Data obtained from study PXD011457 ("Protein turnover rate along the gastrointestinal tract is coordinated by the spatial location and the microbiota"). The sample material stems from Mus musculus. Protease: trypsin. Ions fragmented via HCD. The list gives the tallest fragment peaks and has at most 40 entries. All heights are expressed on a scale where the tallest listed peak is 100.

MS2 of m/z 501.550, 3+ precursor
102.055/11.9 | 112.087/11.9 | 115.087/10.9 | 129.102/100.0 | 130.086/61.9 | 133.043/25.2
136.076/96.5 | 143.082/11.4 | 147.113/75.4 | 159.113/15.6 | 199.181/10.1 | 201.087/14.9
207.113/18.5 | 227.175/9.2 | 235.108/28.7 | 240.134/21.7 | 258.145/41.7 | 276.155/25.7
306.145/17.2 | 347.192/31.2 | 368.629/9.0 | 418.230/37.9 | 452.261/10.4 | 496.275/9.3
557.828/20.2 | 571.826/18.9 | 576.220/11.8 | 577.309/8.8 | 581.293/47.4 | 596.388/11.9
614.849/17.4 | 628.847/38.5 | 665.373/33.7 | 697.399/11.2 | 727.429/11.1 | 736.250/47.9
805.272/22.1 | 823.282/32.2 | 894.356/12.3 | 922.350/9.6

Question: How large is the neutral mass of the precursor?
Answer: Evaluating 3 × (m/z − 1.00728) gives 1501.628 Da.

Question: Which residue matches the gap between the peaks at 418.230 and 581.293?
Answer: Subtraction gives 163.063, which matches the residue mass of tyrosine (Y) (163.063).

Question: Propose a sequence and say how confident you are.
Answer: C[Carbamidomethyl]SRC[Carbamidomethyl]GDSVYAAEK - 99%

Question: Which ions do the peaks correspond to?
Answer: [(102.055, "E immonium"), (112.087, "R-NH3 immonium"), (115.087, "int. AA-CO"), (129.102, "y1-H2O"), (130.086, "y1-NH3"), (133.043, "a1"), (136.076, "Y immonium"), (143.082, "int. AA"), (147.113, "y1"), (201.087, "int. AE"), (207.113, "int. YA-CO"), (235.108, "int. YA"), (258.145, "y2-H2O"), (276.155, "y2"), (306.145, "int. YAA"), (347.192, "y3"), (368.629, "b6^2"), (418.230, "y4"), (581.293, "y5"), (736.250, "b6"), (805.272, "b7-H2O"), (823.282, "b7"), (894.356, "a8"), (922.350, "b8")]

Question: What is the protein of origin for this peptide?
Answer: Cysteine and glycine-rich protein 2 (Csrp2, P97314), residues 119 to 131 (other genes whose proteins hold it: 1).

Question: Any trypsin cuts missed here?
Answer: After R3; 1 in total.